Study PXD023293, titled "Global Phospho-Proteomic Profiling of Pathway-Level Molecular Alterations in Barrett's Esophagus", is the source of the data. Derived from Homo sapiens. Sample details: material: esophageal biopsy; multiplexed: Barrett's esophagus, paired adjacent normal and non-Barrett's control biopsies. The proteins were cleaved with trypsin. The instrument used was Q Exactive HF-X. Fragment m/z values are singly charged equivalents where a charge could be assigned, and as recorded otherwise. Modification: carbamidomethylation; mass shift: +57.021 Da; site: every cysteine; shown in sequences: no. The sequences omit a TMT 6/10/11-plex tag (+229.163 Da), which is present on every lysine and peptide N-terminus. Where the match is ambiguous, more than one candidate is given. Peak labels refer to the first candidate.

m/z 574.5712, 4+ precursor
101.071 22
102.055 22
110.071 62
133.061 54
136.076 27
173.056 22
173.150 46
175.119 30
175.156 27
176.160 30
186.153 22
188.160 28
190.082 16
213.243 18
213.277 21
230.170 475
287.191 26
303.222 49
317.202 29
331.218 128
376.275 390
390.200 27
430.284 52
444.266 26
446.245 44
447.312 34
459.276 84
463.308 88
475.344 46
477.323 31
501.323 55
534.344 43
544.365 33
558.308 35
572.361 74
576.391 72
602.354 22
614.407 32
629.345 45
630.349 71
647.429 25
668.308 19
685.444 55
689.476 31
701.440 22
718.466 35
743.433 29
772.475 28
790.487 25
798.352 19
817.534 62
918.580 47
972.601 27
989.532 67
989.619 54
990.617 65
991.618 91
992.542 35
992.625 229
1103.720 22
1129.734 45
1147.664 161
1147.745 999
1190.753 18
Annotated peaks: {"376.275": "y1", "1190.753": "y7", "317.202": "b1", "446.245": "b2", "102.055": "imm(E)", "230.170": "tag ion"}
Best candidate: SEISENTDASGKIEK (90%)
Molecular formula: C89[13C]12H170N21[15N]3O35
Error: -0.7 ppm
Source protein: LIM domain and actin-binding protein 1 (LIMA1, Q9UHB6)
Measured neutral mass: 2294.256 Da